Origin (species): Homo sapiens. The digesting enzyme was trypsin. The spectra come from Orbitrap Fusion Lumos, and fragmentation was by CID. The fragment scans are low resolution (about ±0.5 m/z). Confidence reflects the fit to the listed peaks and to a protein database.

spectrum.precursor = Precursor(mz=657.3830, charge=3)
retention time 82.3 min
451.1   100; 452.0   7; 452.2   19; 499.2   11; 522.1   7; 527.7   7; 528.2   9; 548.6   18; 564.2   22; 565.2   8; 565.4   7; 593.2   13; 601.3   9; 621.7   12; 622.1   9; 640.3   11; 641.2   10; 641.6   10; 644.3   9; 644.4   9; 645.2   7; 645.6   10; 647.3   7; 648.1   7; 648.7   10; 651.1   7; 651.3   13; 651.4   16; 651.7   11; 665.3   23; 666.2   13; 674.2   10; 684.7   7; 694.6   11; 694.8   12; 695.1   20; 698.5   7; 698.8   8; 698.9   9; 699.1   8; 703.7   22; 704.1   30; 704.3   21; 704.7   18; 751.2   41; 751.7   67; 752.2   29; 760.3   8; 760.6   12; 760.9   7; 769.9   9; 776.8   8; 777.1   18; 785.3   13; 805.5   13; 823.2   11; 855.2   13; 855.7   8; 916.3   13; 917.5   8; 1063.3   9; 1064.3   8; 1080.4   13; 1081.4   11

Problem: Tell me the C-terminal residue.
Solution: K, that is, lysine.

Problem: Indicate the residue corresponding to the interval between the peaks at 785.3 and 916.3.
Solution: The separation is 131.0, consistent with methionine (M) at residue mass 131.0.

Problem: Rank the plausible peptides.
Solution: [TMTpro]-YAFVMFK[Glutaryl]TLK[TMTpro], probability 0.90

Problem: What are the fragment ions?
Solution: 451.1 y1, 564.2 y2, 665.3 y3, 528.2 y5^2, 593.2 y6^2, 751.7 y9^2, 785.3 b4, 916.3 b5, 1063.3 b6, 704.1 b8^2, 760.3 b9^2, 647.3 y3-H2O, 651.4 precursor-H2O^3, 452.0 y1 M+1, 565.2 y2 M+1, 666.2 y3 M+1

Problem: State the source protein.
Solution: RNA-binding protein 12B (RBM12B, Q8IXT5), residues 326 to 335.

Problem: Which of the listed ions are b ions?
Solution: b4, b5, b6, b8 and b9.

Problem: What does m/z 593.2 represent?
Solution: The ion y6^2 accounts for m/z 593.2: the last 6 residues (MFKTLK), charge 2+.